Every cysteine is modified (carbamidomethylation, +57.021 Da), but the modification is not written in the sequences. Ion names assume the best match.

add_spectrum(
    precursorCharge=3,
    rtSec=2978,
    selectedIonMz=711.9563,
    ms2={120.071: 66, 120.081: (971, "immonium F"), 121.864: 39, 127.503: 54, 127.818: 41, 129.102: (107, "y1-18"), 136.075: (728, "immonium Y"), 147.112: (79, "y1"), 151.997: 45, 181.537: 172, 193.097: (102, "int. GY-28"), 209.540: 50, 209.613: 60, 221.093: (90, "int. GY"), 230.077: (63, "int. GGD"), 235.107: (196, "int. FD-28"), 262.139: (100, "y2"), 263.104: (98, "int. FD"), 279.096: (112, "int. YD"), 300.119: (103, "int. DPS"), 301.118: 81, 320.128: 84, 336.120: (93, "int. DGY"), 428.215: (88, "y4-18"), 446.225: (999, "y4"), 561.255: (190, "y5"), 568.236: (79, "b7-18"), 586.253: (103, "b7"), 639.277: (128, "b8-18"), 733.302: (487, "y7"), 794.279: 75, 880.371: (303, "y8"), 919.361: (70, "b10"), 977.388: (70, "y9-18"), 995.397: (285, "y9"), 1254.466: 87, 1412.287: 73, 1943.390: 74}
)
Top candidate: IGGDAGDAFDGYDFGDDPSDK, probability 90%
PTMs: none; Formula: C91H124N22O38; Monoisotopic mass: 2132.8447 Da; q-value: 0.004; From protein: Fibrinogen gamma chain (Fgg, Q8VCM7); Observed mass: 2132.847 Da; Termini: one end was not made by the enzyme; Order not shown by the fragments: I1-D7, A8-D10, G11-Y12, G15-D16, P18-S19

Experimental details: Organism of origin: Mus musculus. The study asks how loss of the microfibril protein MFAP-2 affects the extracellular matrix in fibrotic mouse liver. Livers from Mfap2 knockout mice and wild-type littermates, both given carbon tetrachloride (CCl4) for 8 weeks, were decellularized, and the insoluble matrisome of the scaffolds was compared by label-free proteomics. Liver decellularized with NaCl then SDS and acetone wash; reduced, alkylated, PNGase F deglycosylated, digested with Lys-C and trypsin, C18 desalted; nanoLC on C18 column, Orbitrap Eclipse with FAIMS, label-free DDA with HCD. The sample: material: liver extracellular matrix scaffold; genotype: wild type (Mfap2+/+ littermate); treatment: carbon tetrachloride (CCl4) injection; time: 8 weeks of CCl4; extract: decellularized insoluble matrix, in-solution digest. Enzyme used for proteolysis: trypsin. How were the ions fragmented? By HCD.